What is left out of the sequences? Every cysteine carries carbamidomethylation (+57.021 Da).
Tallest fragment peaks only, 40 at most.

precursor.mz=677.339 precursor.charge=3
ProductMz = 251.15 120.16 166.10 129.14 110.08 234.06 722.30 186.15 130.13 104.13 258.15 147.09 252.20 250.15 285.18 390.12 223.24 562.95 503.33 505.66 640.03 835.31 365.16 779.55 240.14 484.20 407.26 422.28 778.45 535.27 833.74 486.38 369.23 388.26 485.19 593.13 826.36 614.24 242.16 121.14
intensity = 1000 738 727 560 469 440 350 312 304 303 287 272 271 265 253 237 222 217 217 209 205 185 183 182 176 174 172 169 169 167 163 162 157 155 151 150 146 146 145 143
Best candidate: LHNAVAEMEQEKFDLQK
How sure: good
Share of listed intensity explained: 45%
Cleavages seen: 7 of 16
Observed mass: 2028.995 Da
Residues whose order the peaks leave open: L1-H2, A4-V5, A6-E11, K12-F13, L15-Q16
Peak labels: 147.09 [y1 +K] | 388.26 [y3 +LQ] | 503.33 [y4 +D] | 778.45 [y6 +KF] | 833.74 [y14²⁺] | 251.15 [b2 +LH] | 365.16 [b3 +N] | 535.27 [b5 +AV] | 129.14 [y1-H2O] | 258.15 [y2-NH3] | 223.24 [a2] | 104.13 [M immonium] | 110.08 [H immonium] | 120.16 [F immonium]

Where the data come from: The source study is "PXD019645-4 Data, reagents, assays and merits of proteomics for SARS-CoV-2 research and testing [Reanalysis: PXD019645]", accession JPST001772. Enzymatic digestion was performed using trypsin. The instrument used was Orbitrap Fusion Lumos. The fragment scans are low resolution (about ±0.5 m/z).